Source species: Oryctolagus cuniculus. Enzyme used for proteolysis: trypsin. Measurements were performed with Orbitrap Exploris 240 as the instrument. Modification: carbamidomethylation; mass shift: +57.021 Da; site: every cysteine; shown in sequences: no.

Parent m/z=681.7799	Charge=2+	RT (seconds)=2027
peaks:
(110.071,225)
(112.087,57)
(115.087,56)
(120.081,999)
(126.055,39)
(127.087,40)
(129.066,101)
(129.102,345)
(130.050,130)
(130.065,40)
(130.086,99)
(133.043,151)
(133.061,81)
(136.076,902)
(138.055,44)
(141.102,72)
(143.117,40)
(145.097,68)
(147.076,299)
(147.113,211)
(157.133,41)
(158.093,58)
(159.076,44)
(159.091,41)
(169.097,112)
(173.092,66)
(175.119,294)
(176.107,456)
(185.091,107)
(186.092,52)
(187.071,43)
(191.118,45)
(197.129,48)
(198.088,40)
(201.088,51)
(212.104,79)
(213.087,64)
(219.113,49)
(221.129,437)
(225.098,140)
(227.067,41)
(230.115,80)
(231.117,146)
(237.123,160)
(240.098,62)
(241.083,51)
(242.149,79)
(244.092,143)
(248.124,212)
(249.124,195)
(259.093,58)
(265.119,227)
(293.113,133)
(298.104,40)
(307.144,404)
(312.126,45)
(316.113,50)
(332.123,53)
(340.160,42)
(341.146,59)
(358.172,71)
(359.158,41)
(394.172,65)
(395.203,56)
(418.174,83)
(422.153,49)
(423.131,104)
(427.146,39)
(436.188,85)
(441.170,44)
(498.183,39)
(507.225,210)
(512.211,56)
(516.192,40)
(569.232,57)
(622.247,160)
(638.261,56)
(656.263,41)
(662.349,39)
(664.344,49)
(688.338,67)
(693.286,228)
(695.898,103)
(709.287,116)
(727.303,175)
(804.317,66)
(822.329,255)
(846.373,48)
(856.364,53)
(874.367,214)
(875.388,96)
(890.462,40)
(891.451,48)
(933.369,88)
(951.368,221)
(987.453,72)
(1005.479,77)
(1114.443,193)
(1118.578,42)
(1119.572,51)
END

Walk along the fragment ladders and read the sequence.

Precursor m/z = 681.7799, charge = 2+, neutral mass = 1361.545 Da.

The y ions, taken from the C-terminus, build up from water plus a proton (19.018):
y1 147.113: +128.095 = K
y2 307.144: +160.031 = C(+57.02)
y3 436.188: +129.044 = E
y4 507.225: +71.037 = A
y5 622.247: +115.022 = D
y6 693.286: +71.039 = A
y7 822.329: +129.043 = E
y8 951.368: +129.039 = E
y9 1114.443: +163.075 = Y
From the last y ion to the intact peptide (MH+): 248.11 = a gap consistent with F + T

That gives {248.11}YEEADAECK; these steps do not settle the rest.

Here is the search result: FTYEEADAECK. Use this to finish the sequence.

248.11 = FT (calculated 248.116)
Its calculated mass is 1361.545 Da, and the precursor gives 1361.545.

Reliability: 99%
Peaks accounted for: 120.08: immonium F; 136.08: immonium Y; 221.13: a2; 307.14: y2; 129.10: y1-H2O; 822.33: y7; 693.29: y6; 265.12: int(TY); 951.37: y8; 147.11: y1; 507.23: y4; 249.12: b2; 1114.44: y9; 622.25: y5; 237.12: int(TY-CO); 133.04: immonium C(cam); 293.11: int(YE); 130.09: y1-NH3; 933.37: y8-H2O; 436.19: y3; 418.17: y3-H2O; 804.32: y7-H2O; 173.09: int(EA-CO); 394.17: b3-H2O; 259.09: int(EE); 241.08: int(EE-H2O); 201.09: int(EA); 316.11: int(EAD); 422.15: int(YEE); 159.08: int(AD-CO); 187.07: int(AD); 298.10: int(EAD-H2O)